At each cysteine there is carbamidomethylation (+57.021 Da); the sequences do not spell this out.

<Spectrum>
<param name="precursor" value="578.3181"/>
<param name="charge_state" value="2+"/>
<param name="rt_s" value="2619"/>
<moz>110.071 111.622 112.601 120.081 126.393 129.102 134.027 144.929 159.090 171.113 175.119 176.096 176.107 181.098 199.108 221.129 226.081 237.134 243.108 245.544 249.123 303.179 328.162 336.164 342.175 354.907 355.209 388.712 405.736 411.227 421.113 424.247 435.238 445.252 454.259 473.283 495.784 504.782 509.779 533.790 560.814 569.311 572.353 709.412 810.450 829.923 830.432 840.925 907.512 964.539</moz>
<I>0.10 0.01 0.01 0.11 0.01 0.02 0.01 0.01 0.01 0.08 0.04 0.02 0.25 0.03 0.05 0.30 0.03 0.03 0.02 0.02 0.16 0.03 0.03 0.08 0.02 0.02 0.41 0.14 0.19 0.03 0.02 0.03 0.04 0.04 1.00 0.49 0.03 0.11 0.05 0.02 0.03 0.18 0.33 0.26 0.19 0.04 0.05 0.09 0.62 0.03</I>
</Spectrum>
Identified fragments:
- 175.119: y1
- 303.179: y2
- 473.283: y4
- 572.353: y5
- 709.412: y6
- 355.209: y6 2+
- 810.450: y7
- 405.736: y7 2+
- 907.512: y8
- 454.259: y8 2+
- 504.782: y9 2+
- 249.123: b2
- 445.252: y8-H2O 2+
- 495.784: y9-H2O 2+
- 328.162: b3-H2O
- 221.129: a2
- 569.311: prec-H2O 2+
- 171.113: int. GL
- 181.098: int. TP-H2O
- 199.108: int. TP
- 237.134: int. HV
- 336.164: int. PTH
- 435.238: int. PTHV
- 110.071: imm H
- 120.081: imm F
What it could be:
#1 FTPTHVGLQR - 0.99
Formula: C52H82N16O14; Theoretical neutral mass: 1154.6196 Da; Mass error: +1.7 ppm; Intensity explained: 83%; Precursor neutral mass: 1154.622 Da; Order taken from the database: G7-L8

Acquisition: Species sampled: Homo sapiens. Precursor fragmentation: HCD.